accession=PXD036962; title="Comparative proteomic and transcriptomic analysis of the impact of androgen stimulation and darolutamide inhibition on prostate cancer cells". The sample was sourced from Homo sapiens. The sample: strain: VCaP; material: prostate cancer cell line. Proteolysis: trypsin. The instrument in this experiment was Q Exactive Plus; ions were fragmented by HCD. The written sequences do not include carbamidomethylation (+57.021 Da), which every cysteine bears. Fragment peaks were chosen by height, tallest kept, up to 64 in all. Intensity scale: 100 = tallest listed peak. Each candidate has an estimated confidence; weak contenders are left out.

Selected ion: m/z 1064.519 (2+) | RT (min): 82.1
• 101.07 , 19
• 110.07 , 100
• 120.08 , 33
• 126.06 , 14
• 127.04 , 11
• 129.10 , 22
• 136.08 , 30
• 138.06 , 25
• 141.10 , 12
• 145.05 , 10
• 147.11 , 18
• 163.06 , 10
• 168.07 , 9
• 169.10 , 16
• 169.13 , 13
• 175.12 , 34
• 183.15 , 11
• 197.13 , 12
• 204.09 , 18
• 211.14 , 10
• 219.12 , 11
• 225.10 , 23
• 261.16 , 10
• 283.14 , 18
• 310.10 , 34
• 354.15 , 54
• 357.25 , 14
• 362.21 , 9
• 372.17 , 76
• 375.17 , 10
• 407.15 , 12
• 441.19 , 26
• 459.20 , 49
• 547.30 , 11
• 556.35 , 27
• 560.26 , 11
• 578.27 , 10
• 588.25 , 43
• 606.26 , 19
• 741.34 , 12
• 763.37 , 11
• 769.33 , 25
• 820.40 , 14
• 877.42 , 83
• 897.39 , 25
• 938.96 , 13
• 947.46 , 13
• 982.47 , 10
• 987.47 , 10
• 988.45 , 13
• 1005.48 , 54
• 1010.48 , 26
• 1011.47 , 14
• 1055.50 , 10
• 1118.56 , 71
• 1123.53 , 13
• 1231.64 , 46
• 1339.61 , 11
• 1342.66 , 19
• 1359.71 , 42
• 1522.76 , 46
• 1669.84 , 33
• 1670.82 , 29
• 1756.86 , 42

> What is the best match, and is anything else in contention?
* SFHSFYQLLQGGSEQMLR: 99%

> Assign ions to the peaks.
y1 = 175.12 | y4 = 547.30 | y6 = 763.37 | y7 = 820.40 | y8 = 877.42 | y9 = 1005.48 | y10 = 1118.56 | y11 = 1231.64 | y12 = 1359.71 | y13 = 1522.76 | y14 = 1669.84 | y15 = 1756.86 | y16²⁺ = 947.46 | b3 = 372.17 | b4 = 459.20 | b5 = 606.26 | b6 = 769.33 | b7 = 897.39 | b8 = 1010.48 | y9-H2O = 987.47 | y9-NH3 = 988.45 | y12-NH3 = 1342.66 | y16-NH3²⁺ = 938.96 | b3-H2O = 354.15 | b4-H2O = 441.19 | b5-H2O = 588.25 | a5 = 578.27 | a6 = 741.34 | p-H2O²⁺ = 1055.50 | HS internal = 225.10 | imm. Q = 101.07 | imm. H = 110.07 | imm. F = 120.08 | imm. Y = 136.08

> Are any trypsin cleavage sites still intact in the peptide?
None present.

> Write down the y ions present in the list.
y1, y4, y6, y7, y8, y9, y10, y11, y12, y13, y14, y15 and y16.